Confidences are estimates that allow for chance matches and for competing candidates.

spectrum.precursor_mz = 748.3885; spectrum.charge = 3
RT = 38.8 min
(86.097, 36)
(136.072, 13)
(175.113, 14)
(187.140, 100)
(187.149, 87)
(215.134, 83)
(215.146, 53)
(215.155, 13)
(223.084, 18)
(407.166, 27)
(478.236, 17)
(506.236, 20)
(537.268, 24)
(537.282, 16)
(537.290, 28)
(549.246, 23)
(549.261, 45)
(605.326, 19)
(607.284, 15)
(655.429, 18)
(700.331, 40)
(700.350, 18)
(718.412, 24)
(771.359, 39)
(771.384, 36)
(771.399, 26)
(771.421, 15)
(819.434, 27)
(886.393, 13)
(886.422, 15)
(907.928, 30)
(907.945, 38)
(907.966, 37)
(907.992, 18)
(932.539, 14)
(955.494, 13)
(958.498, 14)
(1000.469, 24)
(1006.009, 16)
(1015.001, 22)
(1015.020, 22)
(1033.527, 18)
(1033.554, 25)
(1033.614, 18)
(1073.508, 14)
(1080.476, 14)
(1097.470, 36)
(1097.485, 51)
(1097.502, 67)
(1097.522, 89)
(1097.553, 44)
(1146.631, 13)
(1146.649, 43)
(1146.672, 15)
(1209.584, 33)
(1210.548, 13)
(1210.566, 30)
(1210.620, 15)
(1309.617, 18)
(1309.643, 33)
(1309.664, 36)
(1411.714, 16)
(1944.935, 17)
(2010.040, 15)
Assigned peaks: 86.097 imm. L/I | 407.166 int PGDH | 506.236 int PGDHV | 537.282 y5 | 549.261 y10^2 | 700.350 y6 | 771.384 y7 | 886.393 y8 | 907.945 y17^2 | 1006.009 y19-H2O^2 | 1015.020 y19^2 | 1033.554 b10 | 1080.476 y10-NH3 | 1097.502 y10 | 1146.649 b11 | 1210.566 y11 | 1309.664 y12
Candidates, best first:
- TLLTPGDHVVIPNDAYGGTFR [90%]
PTMs: none
Chemical formula: C101H155N27O31
Calculated mass: 2242.1382 Da
Error: +2.4 ppm
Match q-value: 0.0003

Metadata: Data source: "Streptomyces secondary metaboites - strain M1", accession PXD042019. Taxonomy: Streptomyces globisporus. Sample conditions: strain: M1 (rhizosphere isolate); material: mycelium (intracellular proteins); time: 3 days; extract: tryptic/Lys-C peptides of TCA-precipitated protein. Digestion: trypsin. The data come from TripleTOF 5600.